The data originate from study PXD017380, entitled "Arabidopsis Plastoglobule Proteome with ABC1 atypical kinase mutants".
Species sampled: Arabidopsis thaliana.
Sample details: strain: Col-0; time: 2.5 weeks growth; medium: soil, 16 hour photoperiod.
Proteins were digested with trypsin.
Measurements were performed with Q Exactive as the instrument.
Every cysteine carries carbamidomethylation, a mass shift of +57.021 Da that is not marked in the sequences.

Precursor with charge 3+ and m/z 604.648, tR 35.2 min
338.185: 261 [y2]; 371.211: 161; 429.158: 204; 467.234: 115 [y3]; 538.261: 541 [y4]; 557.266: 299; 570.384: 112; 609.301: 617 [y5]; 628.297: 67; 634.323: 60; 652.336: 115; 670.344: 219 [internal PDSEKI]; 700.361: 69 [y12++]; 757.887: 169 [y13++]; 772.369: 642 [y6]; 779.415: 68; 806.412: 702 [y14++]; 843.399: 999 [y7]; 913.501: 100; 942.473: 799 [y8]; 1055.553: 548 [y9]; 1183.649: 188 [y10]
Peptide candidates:
1. SLPDSEKIVAYAAEYR [99%]
Modified residues: none | Monoisotopic mass: 1810.9101 Da | Matched intensity: 83% | Bonds covered: 12 of 15 | Measured neutral mass: 1810.922 Da